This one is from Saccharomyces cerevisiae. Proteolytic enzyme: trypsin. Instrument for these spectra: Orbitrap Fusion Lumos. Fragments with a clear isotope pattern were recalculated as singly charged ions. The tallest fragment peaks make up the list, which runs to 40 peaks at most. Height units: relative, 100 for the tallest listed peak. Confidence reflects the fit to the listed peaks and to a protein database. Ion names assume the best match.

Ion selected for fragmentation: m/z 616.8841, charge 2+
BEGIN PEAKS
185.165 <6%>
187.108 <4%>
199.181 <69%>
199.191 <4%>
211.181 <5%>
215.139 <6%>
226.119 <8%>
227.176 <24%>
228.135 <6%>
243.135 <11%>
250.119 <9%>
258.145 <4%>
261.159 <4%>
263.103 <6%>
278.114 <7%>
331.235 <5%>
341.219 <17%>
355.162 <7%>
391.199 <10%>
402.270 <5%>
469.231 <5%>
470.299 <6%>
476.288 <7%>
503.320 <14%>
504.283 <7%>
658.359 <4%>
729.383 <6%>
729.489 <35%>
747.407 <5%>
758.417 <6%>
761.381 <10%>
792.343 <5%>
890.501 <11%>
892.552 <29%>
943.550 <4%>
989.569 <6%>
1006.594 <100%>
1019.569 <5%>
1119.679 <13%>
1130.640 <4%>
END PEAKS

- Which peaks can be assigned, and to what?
  331.235 y3, 402.270 y4, 503.320 y5, 729.489 y7, 892.552 y8, 1006.594 y9, 1119.679 y10, 227.176 b2, 341.219 b3, 504.283 b4, 989.569 y9-17, 199.181 a2, 476.288 a4, 215.139 int LT, 228.135 int IN, 250.119 int NY-28, 278.114 int NY, 391.199 int INY

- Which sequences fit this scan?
  - IINYILTAALK | 99%

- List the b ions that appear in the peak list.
  b2, b3 and b4.

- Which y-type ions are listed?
  y3, y4, y5, y7, y8, y9 and y10.

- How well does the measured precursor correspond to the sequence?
  Calculated m/z: 616.8843; error: -0.3 ppm.

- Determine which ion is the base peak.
  Assignment for m/z 1006.594: y9, i.e. the last 9 residues (NYILTAALK), charge 1+.